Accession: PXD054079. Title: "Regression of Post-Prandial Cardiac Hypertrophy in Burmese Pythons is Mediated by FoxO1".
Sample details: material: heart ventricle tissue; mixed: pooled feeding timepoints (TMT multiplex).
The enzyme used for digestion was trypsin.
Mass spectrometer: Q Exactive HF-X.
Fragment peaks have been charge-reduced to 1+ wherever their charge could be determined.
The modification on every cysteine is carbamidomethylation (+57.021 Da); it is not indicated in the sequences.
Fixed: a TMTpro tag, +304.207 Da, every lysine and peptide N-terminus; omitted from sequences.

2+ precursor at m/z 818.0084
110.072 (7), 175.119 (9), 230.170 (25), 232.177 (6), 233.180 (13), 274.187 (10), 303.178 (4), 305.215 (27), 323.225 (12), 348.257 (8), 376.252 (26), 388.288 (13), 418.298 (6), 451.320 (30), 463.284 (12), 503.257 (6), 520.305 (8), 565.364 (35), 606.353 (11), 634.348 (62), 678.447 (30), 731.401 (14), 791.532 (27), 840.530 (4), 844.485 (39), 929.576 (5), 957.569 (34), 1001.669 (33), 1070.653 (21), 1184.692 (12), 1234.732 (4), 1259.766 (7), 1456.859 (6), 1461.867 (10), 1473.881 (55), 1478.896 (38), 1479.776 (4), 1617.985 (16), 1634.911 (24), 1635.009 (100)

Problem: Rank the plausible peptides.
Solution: ASGNPILLNK
Match confidence: 99%

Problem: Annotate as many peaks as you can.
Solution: 1635.009 -> prec, 634.348 -> b4, 844.485 -> b6, 565.364 -> y2, 957.569 -> b7, 1001.669 -> y6, 451.320 -> y1, 678.447 -> y3, 791.532 -> y4, 305.215 -> tag ion, 376.252 -> b1, 1070.653 -> b8, 731.401 -> b5, 463.284 -> b2, 1184.692 -> b9, 606.353 -> a4, 348.257 -> a1, 520.305 -> b3, 1259.766 -> y9, 929.576 -> a7

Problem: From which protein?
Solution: Snake venom 5'-nucleotidase (NT5E, A0A9F2N001), residues 314 to 323.